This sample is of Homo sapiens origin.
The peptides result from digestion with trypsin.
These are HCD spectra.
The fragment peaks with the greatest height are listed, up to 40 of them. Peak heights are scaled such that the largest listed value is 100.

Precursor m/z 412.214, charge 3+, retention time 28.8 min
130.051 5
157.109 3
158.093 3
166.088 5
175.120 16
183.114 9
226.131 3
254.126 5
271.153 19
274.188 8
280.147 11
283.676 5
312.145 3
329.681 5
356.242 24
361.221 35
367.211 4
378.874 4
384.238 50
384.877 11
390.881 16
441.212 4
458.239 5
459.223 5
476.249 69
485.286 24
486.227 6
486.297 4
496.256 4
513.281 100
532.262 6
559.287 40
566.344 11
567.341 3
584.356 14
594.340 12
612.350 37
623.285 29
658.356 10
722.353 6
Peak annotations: 175.120 = y1 +R; 274.188 = y2 +V; 361.221 = y3 +S; 476.249 = y4 +D; 623.285 = y5 +M(+15.99); 312.145 = y5^2+; 722.353 = y6 +V; 271.153 = b2 +RN; 384.238 = b3 +L; 513.281 = b4 +E; 612.350 = b5 +V; 157.109 = y1-H2O; 158.093 = y1-NH3; 458.239 = y4-H2O; 459.223 = y4-NH3; 559.287 = y5-CH4SO; 280.147 = y5-CH4SO^2+; 658.356 = y6-CH4SO; 254.126 = b2-NH3; 367.211 = b3-NH3; 496.256 = b4-NH3; 594.340 = b5-H2O; 356.242 = a3; 485.286 = a4; 584.356 = a5; 390.881 = precursor-CH4SO^3+
Interpretation: RNLEVM(+15.99)DSVR
Posterior probability: 99%
Mods: oxidation on M6
Formula: C49H87N17O18S
Theoretical neutral mass: 1233.6136 Da
Share of listed intensity explained: 87%
Cleavages seen: 8 of 9
Order taken from the database: R1-N2